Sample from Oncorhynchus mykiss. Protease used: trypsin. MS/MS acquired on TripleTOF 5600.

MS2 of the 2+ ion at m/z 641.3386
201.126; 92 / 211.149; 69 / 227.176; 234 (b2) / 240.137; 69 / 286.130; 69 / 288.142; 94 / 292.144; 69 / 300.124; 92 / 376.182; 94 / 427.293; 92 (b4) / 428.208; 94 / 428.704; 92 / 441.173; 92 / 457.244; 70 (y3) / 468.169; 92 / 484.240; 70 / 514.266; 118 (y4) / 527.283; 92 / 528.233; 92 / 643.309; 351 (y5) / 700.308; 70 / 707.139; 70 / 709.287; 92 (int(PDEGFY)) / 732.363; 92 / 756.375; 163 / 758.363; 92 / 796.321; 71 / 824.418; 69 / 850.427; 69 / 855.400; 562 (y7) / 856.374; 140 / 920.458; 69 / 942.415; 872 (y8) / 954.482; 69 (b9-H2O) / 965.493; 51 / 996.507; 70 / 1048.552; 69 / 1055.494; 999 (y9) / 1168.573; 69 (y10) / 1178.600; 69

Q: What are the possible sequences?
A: LIISPDEGFYK - very strong

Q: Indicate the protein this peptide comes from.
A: NEDD8-conjugating enzyme UBC12 (GSONMT00029225001, A0A060XEJ5), residues 64 to 74; number of other genes with the same peptide: 2.